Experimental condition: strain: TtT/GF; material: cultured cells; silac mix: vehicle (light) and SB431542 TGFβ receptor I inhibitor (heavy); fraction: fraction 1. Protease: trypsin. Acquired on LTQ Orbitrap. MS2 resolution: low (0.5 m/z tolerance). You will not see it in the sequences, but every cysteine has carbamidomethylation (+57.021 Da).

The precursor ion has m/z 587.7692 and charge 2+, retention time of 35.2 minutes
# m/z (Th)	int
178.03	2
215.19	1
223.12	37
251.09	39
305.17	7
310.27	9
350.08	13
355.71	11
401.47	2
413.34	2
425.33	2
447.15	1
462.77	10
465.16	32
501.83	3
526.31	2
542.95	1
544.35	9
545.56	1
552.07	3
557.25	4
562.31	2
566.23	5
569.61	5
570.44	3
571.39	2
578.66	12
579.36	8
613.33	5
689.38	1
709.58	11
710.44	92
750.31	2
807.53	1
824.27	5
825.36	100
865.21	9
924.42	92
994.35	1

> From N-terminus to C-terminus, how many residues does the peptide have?
Residues: 10.

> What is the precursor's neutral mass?
(m/z − 1.00728) × 2 = 1173.524 Da.

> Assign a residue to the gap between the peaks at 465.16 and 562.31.
Observed 97.15, residue mass 97.05, matched to proline (P).

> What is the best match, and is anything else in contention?
SYVDPSTDER(+6)
Assignment confidence: almost certain, 99%

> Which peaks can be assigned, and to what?
223.12 a(2) | 251.09 b(2) | 310.27 y(2) | 350.08 b(3) | 355.71 y(6)++ | 462.77 y(8)++ | 465.16 b(4) | 544.35 y(9)++ or b(5)-H2O | 562.31 b(5) | 578.66 p-H2O++ | 613.33 y(5) | 710.44 y(6) | 750.31 b(7) | 825.36 y(7) | 865.21 b(8) | 924.42 y(8) | 994.35 b(9)

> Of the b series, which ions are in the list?
b2, b3, b4, b5, b7, b8 and b9.

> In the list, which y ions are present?
y2, y5, y6, y7 and y8.